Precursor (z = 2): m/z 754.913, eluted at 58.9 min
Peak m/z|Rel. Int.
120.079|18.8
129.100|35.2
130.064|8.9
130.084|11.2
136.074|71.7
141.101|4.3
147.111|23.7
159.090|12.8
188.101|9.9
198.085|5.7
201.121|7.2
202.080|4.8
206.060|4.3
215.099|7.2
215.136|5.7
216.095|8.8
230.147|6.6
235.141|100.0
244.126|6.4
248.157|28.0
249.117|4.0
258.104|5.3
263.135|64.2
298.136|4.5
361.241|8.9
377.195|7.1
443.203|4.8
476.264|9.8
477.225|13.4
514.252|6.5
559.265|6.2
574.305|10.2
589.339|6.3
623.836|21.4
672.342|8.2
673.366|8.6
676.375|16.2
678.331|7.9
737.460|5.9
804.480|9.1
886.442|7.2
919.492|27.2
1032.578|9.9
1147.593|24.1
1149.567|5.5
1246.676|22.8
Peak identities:
- y1+ +K, 147.111
- y2+ +T, 248.157
- y3+ +I, 361.241
- y4+ +D, 476.264
- y5+ +I, 589.339
- y6+ +S, 676.375
- y7+ +K, 804.480
- y8+ +D, 919.492
- y9+ +I, 1032.578
- y10+ +D, 1147.593
- y10++, 574.305
- y11+ +V, 1246.676
- y11++, 623.836
- y12++ +V, 673.366
- b2+ +YV, 263.135
- b4+ +VD, 477.225
- y1-H2O+, 129.100
- y1-NH3+, 130.084
- y2-H2O+, 230.147
- a2+, 235.141
- internal SI, 201.121
- internal VD, 215.099
- internal IT, 215.136
- internal DK, 244.126
- internal VDID, 443.203
- imm(Y), 136.074
Sequence: YVVDIDKSIDITK
Est. probability: 0.99
Formula: C68H113N15O23
Theoretical neutral mass: 1507.8134 Da
Bonds covered: 12 of 12
Precursor neutral mass: 1507.811 Da
Residues the ladder does not order: none

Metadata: Source species: Arabidopsis thaliana. The digesting enzyme was trypsin. The mass spectrometer used was Orbitrap Exploris 480, with HCD as the fragmentation method.